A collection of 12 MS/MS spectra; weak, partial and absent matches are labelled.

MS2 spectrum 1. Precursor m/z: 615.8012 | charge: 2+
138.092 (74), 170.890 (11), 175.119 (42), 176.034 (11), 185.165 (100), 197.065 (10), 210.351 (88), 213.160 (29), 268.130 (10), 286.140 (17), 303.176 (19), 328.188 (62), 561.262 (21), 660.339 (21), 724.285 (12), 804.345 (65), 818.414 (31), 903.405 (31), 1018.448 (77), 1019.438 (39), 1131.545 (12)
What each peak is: 175.119 y1 | 561.262 y4 | 804.345 y6 | 903.405 y7 | 1018.448 y8 | 1131.545 y9 | 213.160 b2 | 328.188 b3 | 185.165 a2
Leading candidate: VLDVNENE(+14.02)ER [0.45]; VLDVNENEE(+14.02)R [0.45]
Localization is not certain.
Species: Bacillus subtilis

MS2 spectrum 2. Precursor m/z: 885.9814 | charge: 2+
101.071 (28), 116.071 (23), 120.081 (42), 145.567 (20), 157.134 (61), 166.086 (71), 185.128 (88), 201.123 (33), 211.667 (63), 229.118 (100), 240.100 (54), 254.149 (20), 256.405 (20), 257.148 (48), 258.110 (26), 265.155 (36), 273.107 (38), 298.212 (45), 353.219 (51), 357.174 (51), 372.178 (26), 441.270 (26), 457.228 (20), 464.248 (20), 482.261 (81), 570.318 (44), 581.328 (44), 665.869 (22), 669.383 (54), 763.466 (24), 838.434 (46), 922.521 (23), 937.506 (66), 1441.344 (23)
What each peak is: 166.086 y1 | 265.155 y2 | 185.128 b2 | 298.212 b3 | 441.270 b4 | 570.318 b5 | 669.383 b6 | 922.521 b9 | 157.134 a2 | 254.149 int(VPG) | 353.219 int(VPGV) | 357.174 int(VEQ) | 372.178 int(E(+14.02)EV) | 457.228 int(VEVE) | 482.261 int(PGVVE) | 581.328 int(PGVVEV) | 101.071 immonium Q | 120.081 immonium F
Leading candidate: ALLE(+14.02)EVPGVVEVEQVF [0.85]

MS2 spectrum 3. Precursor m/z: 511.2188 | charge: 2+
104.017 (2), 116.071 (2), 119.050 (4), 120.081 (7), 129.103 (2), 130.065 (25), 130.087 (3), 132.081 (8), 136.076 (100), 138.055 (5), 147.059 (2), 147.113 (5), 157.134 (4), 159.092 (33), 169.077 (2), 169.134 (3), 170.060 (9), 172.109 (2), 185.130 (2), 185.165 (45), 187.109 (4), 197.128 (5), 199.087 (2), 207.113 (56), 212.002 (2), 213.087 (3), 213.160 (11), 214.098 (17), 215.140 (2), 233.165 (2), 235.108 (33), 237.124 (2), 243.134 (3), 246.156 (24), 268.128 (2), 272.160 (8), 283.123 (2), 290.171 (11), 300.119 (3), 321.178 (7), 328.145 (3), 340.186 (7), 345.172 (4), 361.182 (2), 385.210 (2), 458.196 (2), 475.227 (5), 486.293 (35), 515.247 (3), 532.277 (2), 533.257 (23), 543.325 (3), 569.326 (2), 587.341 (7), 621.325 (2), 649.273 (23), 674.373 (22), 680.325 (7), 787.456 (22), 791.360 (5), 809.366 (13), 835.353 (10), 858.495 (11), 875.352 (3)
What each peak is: 246.156 y2 | 361.182 y3 | 475.227 y4 | 649.273 y5 | 835.353 y6 | 172.109 y1-NH3 | 458.196 y4-NH3 | 345.172 a2 | 159.092 immonium W
Leading candidate: WWC[+71.0371]NDGR[+14.0157] [0.40]

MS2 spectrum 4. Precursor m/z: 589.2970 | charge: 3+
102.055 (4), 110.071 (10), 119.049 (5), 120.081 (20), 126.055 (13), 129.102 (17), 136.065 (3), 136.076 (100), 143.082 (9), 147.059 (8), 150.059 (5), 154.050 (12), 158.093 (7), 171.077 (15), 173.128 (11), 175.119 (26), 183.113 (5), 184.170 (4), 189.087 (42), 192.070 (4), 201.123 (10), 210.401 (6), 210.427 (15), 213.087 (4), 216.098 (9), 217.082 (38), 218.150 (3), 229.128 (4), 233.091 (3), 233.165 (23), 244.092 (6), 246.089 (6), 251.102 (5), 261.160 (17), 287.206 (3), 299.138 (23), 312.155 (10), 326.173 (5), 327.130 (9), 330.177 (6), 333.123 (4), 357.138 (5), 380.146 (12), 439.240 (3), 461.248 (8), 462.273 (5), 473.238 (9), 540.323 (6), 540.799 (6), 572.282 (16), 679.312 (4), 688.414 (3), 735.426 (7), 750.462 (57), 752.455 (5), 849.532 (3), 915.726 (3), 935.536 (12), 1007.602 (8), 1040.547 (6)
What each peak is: nothing assigned
Leading candidate: no peptide assigned

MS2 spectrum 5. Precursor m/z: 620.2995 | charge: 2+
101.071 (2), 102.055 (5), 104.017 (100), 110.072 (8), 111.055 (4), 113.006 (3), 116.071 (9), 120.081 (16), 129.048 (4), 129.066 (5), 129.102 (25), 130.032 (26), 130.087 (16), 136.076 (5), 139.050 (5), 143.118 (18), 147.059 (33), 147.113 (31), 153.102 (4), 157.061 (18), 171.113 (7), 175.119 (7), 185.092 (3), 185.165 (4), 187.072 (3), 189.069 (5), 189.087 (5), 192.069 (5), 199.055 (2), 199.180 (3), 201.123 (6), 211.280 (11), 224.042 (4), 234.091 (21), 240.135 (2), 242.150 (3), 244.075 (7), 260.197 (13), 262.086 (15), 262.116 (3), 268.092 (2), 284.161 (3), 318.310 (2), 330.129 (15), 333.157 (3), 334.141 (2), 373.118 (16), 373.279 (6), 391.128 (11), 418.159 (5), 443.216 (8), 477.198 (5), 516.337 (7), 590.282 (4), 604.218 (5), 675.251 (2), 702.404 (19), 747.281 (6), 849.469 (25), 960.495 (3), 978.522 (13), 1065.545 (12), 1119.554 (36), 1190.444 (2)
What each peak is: 147.113 y1 | 260.197 y2 | 373.279 y3 | 516.337 y4 | 702.404 y6 | 849.469 y7 | 978.522 y8 | 1065.545 y9 | 262.086 b2 | 391.128 b3 | 129.102 y1-H2O | 130.087 y1-NH3 | 960.495 y8-H2O | 244.075 b2-H2O | 373.118 b3-H2O | 147.059 a1 | 234.091 a2 | 330.129 int(GEE[+14.0157]) | 334.141 int(EFG) | 443.216 int(GEE[+14.0157]L) | 477.198 int(FGEE[+14.0157]) | 102.055 immonium E | 120.081 immonium F
Leading candidate: C[+71.0371]SEFGEE[+14.0157]LIK [0.35]

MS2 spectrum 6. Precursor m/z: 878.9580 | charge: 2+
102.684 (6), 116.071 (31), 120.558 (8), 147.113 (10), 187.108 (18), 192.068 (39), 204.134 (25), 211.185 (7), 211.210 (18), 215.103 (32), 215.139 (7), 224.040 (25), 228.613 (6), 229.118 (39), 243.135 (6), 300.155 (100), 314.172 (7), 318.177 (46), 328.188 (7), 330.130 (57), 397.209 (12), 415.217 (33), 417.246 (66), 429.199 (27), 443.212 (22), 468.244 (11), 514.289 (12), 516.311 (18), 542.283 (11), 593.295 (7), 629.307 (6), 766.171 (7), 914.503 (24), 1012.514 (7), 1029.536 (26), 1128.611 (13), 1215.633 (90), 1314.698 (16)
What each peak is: 147.113 y1 | 204.134 y2 | 318.177 y3 | 417.246 y4 | 516.311 y5 | 914.503 y9 | 1029.536 y10 | 1128.611 y11 | 1215.633 y12 | 1314.698 y13 | 229.118 b2 | 300.155 b3 | 443.212 b4 | 542.283 b5 | 629.307 b6 | 187.108 y2-NH3 | 1012.514 y10-NH3 | 415.217 a4 | 514.289 a5 | 215.103 int(AE(+14.02)) | 215.139 int(E(+14.02)V-CO) | 243.135 int(E(+14.02)V) | 314.172 int(AE(+14.02)V) | 330.130 int(DAE(+14.02)) | 429.199 int(DAE(+14.02)V)
Leading candidate: LDAE(+14.02)VSVDGNNLVVNGK [0.90]
Species: Bacillus subtilis

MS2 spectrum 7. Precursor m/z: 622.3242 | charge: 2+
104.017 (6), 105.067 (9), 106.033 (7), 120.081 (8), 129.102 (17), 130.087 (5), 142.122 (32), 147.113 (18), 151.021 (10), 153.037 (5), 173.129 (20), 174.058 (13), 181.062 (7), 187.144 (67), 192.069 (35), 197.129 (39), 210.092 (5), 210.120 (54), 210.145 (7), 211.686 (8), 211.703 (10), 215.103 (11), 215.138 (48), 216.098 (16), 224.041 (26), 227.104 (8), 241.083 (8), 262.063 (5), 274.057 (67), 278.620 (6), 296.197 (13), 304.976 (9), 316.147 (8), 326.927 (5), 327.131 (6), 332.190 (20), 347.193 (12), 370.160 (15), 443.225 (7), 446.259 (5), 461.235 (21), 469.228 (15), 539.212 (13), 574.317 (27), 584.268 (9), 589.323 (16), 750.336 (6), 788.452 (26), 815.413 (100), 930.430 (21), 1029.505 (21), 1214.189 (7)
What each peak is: 147.113 y1 | 347.193 y3 | 446.259 y4 | 589.323 y5 | 815.413 y7 | 930.430 y8 | 1029.505 y9 | 215.138 b2 | 129.102 y1-H2O | 130.087 y1-NH3 | 197.129 b2-H2O | 296.197 b3-H2O | 187.144 a2 | 316.147 int(TVD) | 370.160 int(PEE(+14.02)) | 469.228 int(PEE(+14.02)V)
Leading candidate: ITVDPEE(+14.02)VAEK [0.80]; ITVDPE(+14.02)EVAEK [0.10]
Localization is not certain.
Species: Bacillus subtilis

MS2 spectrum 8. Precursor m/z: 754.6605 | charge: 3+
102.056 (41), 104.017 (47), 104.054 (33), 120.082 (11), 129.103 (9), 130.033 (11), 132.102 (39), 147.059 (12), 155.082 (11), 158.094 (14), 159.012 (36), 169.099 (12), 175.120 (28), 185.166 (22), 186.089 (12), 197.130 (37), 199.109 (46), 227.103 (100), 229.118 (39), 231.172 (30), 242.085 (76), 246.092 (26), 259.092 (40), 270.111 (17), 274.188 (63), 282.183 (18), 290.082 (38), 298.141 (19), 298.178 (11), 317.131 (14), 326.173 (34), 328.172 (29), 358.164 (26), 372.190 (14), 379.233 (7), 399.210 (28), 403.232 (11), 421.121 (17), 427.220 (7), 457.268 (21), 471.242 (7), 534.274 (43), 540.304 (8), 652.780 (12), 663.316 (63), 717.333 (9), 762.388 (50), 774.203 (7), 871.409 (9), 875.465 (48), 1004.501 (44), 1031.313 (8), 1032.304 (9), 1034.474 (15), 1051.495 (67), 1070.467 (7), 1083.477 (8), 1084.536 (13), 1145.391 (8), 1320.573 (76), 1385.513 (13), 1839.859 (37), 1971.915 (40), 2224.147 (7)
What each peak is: 175.120 y1 | 274.188 y2 | 403.232 y3 | 534.274 y4 | 663.316 y5 | 762.388 y6 | 875.465 y7 | 1004.501 y8 | 290.082 b2 | 421.121 b3 | 774.203 b6 | 1032.304 b8 | 1145.391 b9 | 158.094 y1-NH3 | 147.059 a1 | 102.056 immonium E | 104.054 immonium M
Leading candidate: C(+71.04)DMVDDEELLELVEMEVR with an aluminium ion in place of three protons (+23.958 Da); the site is not settled [0.40]

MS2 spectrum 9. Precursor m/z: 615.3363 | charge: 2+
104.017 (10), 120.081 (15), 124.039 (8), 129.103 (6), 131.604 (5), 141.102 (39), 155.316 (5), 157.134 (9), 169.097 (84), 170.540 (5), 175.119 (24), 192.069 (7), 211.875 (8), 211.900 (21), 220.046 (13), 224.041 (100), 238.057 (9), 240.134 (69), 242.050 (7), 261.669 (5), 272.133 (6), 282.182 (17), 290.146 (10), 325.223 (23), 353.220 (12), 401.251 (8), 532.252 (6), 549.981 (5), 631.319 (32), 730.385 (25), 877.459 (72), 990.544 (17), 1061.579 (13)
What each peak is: 175.119 y1 | 290.146 y2 | 532.252 y4 | 631.319 y5 | 730.385 y6 | 877.459 y7 | 990.544 y8 | 1061.579 y9 | 169.097 b2 | 240.134 b3 | 353.220 b4 | 141.102 a2 | 325.223 a4 | 282.182 int(PAI) | 120.081 immonium F
Leading candidate: APAIFVVQNN(+0.98)R [0.80]; APAIFVVQ(+0.98)NNR [0.10]; APAIFVVQN(+0.98)NR [0.05]
Localization is not certain.
Species: Bacillus subtilis

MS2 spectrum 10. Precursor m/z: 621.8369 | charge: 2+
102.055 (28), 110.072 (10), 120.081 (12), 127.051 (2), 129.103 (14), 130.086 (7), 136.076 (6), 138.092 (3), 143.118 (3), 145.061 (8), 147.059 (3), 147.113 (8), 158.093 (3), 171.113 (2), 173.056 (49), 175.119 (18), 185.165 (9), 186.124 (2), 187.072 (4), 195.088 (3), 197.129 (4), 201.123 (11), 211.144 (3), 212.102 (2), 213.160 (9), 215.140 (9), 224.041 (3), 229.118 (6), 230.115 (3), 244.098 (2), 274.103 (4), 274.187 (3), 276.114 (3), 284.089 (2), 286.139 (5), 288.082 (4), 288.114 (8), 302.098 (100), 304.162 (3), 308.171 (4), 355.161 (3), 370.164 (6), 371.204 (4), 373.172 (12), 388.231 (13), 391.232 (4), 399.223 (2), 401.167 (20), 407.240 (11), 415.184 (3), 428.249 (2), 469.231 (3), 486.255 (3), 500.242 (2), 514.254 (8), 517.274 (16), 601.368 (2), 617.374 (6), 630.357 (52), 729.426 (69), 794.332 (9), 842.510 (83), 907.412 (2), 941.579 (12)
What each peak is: nothing assigned
Leading candidate: unidentified

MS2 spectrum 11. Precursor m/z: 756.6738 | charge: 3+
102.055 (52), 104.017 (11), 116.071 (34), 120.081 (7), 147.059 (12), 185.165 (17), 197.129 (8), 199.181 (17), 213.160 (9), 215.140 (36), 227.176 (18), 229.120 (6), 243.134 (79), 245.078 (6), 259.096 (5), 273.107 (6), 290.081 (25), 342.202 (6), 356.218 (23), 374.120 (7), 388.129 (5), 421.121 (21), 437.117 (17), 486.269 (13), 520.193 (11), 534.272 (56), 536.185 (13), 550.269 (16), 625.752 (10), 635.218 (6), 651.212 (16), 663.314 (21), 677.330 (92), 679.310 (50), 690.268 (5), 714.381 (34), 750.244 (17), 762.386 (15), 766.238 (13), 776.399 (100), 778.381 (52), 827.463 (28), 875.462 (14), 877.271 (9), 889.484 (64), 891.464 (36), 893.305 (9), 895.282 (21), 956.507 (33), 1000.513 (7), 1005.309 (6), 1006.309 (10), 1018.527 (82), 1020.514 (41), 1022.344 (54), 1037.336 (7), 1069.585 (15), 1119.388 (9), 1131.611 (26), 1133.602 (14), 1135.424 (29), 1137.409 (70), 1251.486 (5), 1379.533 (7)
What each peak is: 550.269 y4 | 679.310 y5 | 778.381 y6 | 891.464 y7 | 1020.514 y8 | 1133.602 y9 | 290.081 b2 | 421.121 b3 | 520.193 b4 | 635.218 b5 | 750.244 b6 | 893.305 b7 | 1022.344 b8 | 1135.424 b9 | 486.269 y4-CH4SO | 714.381 y6-CH4SO | 827.463 y7-CH4SO | 956.507 y8-CH4SO | 1069.585 y9-CH4SO | 147.059 a1 | 342.202 int(ELV) | 356.218 int(ELL) | 374.120 int(DDE[+14.0157]) | 102.055 immonium E
Leading candidate: C[+71.0371]DMVDDE[+14.0157]ELLELVEM[+15.9949]EVR [0.35]

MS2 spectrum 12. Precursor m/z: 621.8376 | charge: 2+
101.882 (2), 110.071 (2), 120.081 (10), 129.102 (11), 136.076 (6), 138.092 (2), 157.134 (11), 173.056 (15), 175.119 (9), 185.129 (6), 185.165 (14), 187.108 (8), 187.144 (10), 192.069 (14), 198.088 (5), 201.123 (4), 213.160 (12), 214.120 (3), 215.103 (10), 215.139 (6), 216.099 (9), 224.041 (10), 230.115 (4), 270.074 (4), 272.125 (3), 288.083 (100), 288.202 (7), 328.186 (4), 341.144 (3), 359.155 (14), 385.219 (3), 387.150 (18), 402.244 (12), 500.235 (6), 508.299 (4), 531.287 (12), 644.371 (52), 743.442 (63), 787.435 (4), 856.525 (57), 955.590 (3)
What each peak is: 288.202 y2 | 402.244 y3 | 531.287 y4 | 644.371 y5 | 743.442 y6 | 856.525 y7 | 955.590 y8 | 173.056 b2 | 288.083 b3 | 387.150 b4 | 500.235 b5 | 385.219 y3-NH3 | 270.074 b3-H2O | 359.155 a4 | 185.165 int(VL-CO) | 187.108 int(DV-CO) | 213.160 int(VL) | 214.120 int(NV) | 215.103 int(DV) | 272.125 int(GDV) | 328.186 int(DVL)
Leading candidate: DGDVLVLENVR(+14.02) [0.55]

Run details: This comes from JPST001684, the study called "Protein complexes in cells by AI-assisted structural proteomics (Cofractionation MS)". The sample comes from Bacillus subtilis subsp. subtilis str. 168. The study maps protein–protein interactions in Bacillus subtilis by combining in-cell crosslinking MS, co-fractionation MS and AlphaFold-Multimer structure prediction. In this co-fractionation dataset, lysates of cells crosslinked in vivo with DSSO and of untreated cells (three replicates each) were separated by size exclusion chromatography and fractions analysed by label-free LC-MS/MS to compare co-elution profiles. For digestion, trypsin was used. Tandem mass spectra were obtained on Q Exactive.